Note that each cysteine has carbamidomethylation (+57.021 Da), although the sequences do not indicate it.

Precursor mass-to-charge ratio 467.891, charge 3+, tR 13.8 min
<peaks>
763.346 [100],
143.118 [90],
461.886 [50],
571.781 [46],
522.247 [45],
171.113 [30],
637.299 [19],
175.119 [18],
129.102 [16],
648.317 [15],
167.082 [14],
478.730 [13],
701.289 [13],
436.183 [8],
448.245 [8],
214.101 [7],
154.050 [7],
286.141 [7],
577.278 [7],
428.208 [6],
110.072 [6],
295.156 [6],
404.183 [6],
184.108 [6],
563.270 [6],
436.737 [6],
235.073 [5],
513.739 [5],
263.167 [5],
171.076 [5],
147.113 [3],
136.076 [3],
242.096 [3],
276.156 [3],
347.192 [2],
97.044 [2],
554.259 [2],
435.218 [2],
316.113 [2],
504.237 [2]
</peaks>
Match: QMVSTHEERER, 99%
Chemical formula: C55H92N20O21S
Monoisotopic mass: 1400.6467 Da
Explained intensity: 37%
Bonds covered: 7 of 10
Stretches of unproven order: H6-E7, E8-E10
What each peak is: {"110.07": "Imm-H", "175.12": "y1+", "242.10": "b2-H2O+", "295.16": "y4++", "428.21": "y6++", "461.89": "p-H2O+++", "478.73": "y7++", "513.74": "y8-NH3++", "522.25": "y8++", "563.27": "y9-NH3++", "571.78": "y9++", "637.30": "y10++"}

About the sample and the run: Species of origin: Homo sapiens. Sample conditions: strain: HEK293T; material: cells. Digested with trypsin. The technique used to fragment the peptides was HCD.